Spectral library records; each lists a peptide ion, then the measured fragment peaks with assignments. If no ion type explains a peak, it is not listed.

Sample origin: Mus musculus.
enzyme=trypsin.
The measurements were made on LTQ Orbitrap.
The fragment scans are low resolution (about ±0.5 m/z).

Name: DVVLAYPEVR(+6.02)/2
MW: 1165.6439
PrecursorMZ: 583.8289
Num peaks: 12
215.09 10 b2
314.26 9 b3
427.30 15 b4
498.32 35 b5
506.29 39 y4
575.03 15 prec-H2O(2+)
661.34 30 b6
669.42 74 y5
740.46 50 y6
853.63 28 y7
854.48 11 y7 iso1
952.44 100 y8
Confidence: 99%

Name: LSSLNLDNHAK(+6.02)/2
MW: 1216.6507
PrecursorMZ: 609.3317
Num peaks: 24
201.19 4 b2
270.24 5 b3-H2O
361.27 4 y3
373.30 4 a4
383.22 5 b4-H2O
409.21 8 y7(2+)
465.71 10 y8(2+)
475.28 19 y4
497.35 7 b5-H2O
509.22 75 y9(2+)
515.21 6 b5
552.78 38 y10(2+)
590.26 43 y5
600.59 100 prec-H2O(2+)
703.41 24 y6
743.31 7 b7
800.32 10 y7-NH3
817.24 63 y7
913.49 4 y8-NH3
930.44 18 y8
994.32 11 b9
1000.42 5 y9-NH3
1017.43 19 y9
1065.46 8 b10
Confidence: 99%